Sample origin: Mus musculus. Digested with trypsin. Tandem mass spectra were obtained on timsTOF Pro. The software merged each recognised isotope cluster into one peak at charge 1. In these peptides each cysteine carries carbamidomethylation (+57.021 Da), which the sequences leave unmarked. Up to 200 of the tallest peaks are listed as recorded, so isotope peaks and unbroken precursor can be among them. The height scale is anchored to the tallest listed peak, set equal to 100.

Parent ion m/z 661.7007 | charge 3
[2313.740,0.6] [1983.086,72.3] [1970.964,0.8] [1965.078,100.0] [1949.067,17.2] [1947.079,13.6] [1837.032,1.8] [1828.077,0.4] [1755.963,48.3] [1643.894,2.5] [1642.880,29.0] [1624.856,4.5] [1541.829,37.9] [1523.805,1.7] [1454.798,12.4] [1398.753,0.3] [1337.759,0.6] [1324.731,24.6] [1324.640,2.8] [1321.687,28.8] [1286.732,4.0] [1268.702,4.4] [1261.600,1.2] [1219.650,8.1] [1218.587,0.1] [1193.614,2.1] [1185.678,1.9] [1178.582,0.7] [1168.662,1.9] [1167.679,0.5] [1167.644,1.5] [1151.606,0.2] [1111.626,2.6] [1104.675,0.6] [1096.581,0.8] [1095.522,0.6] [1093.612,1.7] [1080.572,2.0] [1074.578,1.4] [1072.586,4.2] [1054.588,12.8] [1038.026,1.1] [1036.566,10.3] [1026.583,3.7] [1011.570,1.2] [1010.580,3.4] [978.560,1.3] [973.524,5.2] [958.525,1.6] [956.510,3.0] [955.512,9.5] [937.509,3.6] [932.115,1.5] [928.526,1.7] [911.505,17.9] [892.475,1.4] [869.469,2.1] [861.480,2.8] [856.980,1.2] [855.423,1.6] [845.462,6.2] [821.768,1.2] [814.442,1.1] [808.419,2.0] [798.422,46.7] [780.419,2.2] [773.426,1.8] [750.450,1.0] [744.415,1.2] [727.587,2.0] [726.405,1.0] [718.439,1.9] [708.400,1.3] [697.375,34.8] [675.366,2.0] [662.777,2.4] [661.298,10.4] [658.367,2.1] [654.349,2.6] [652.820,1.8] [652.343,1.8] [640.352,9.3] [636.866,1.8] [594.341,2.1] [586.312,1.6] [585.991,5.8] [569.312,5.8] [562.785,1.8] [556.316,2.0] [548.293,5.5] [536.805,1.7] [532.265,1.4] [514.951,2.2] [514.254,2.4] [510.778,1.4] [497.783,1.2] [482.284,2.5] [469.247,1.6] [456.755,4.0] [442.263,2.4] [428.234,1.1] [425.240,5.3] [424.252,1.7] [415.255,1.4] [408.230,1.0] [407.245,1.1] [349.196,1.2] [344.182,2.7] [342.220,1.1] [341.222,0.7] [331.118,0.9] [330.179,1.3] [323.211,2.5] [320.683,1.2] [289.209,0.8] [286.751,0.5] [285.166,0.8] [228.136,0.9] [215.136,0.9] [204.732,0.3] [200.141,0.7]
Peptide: QVLTSEK(hib)TVLTGASGHLR, possible
Precursor neutral mass: 1982.080 Da
Matched peaks: {"200.141": "a2", "228.136": "b2", "285.166": "y5²⁺", "320.683": "y6²⁺", "323.211": "b3-H2O", "341.222": "b3", "344.182": "int EK(hib)", "349.196": "y7²⁺", "408.230": "y3-NH3", "415.255": "int K(hib)TV", "424.252": "b4-H2O", "425.240": "b4-NH3", "428.234": "b7-NH3²⁺", "442.263": "b4", "482.284": "y4", "532.265": "int TSEK(hib)", "536.805": "b9²⁺", "556.316": "y11²⁺", "569.312": "y5", "585.991": "y16³⁺", "640.352": "y6", "697.375": "y7", "780.419": "y8-H2O", "798.422": "y8", "869.469": "y16-H2O²⁺", "911.505": "y9", "955.512": "b8-H2O", "956.510": "b8-H2O 13C", "973.524": "b8", "1010.580": "y10", "1054.588": "b9-H2O", "1072.586": "b9", "1093.612": "y11-H2O", "1111.626": "y11", "1167.644": "b10-H2O", "1168.662": "b10-NH3", "1185.678": "b10", "1268.702": "b11-H2O", "1286.732": "b11", "1454.798": "y13", "1523.805": "y14-H2O", "1541.829": "y14", "1624.856": "y15-H2O", "1642.880": "y15", "1643.894": "y15 13C", "1755.963": "y16", "1837.032": "y17-H2O", "1983.086": "precursor"}